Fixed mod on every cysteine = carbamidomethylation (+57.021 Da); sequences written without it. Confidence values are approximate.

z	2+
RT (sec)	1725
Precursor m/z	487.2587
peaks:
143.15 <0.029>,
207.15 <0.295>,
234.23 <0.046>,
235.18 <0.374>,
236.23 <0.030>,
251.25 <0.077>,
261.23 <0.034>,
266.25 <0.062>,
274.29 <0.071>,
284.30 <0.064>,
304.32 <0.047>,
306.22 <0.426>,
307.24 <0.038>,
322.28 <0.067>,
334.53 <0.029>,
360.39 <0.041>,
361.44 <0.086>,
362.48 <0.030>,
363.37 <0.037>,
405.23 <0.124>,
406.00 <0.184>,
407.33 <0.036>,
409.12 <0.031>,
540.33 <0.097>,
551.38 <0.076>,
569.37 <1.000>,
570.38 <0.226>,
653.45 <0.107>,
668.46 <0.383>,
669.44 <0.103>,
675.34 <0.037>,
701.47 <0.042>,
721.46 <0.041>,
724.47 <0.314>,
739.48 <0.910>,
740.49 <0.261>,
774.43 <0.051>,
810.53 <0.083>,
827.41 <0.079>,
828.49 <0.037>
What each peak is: 284.30 y2 | 569.37 y5 | 668.46 y6 | 739.48 y7 | 810.53 y8 | 406.00 y8++ | 235.18 b2 | 306.22 b3 | 405.23 b4 | 827.41 b8 | 266.25 y2-H2O | 363.37 y3-H2O | 551.38 y5-H2O | 721.46 y7-H2O | 361.44 y7-H2O++ | 207.15 a2 | 570.38 y5 M+1 | 669.44 y6 M+1 | 740.49 y7 M+1 | 828.49 b8 M+1
Candidate sequences: {"YAAVTSPHK": 0.99}
Modified residues: none
Molecular formula: C44H68N12O13
Calculated mass: 972.5029 Da
Matched intensity: 79%
Cleavages seen: 6 of 8
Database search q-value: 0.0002
Source protein: Shikimate synthase (B9G79_02040, A0A1Z3N4N3)
Organism: Bdellovibrio bacteriovorus
Neutral mass: 972.503 Da
Residues whose order the peaks leave open: T5-P7

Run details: The peptides come from proteins digested with trypsin. The spectra were recorded with CID fragmentation. Fragment masses are of low resolution, good to about 0.5 m/z.